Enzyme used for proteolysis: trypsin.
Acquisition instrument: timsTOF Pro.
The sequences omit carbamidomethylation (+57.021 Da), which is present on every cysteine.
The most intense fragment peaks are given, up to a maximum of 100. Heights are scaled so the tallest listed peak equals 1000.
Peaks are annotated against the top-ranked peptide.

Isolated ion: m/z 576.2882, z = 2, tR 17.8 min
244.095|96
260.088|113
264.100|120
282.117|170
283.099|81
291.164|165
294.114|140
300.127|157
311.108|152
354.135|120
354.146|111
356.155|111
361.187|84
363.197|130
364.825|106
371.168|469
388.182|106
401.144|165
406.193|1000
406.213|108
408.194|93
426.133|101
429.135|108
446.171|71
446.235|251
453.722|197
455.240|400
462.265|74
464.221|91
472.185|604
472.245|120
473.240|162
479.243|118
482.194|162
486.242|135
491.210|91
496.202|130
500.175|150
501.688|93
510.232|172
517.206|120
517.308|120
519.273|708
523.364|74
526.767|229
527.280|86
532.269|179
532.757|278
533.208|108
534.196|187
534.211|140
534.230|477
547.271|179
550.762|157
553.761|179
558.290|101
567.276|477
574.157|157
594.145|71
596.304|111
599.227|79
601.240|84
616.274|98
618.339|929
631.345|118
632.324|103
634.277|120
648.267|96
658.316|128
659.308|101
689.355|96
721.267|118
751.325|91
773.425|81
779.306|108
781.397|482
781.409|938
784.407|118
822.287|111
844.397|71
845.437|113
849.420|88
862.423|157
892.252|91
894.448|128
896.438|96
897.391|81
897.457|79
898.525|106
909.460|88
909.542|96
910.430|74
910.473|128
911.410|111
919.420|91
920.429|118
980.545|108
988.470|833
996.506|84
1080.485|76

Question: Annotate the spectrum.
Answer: 291.164 [y3]; 406.193 [y4]; 519.273 [y5]; 618.339 [y6]; 781.409 [y7]; 909.460 [y8]; 455.240 [y8++]; 371.168 [b4]; 534.230 [b5]; 388.182 [y4-H2O]; 446.235 [y8-H2O++]; 354.146 [b4-NH3]; 517.206 [b5-NH3]; 616.274 [b6-NH3]; 844.397 [b8-NH3]; 567.276 [precursor-H2O++]; 260.088 [N[+0.9840]GS internal]

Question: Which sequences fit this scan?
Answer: AGNQYVIN[+0.9840]GSK
Probability: 98%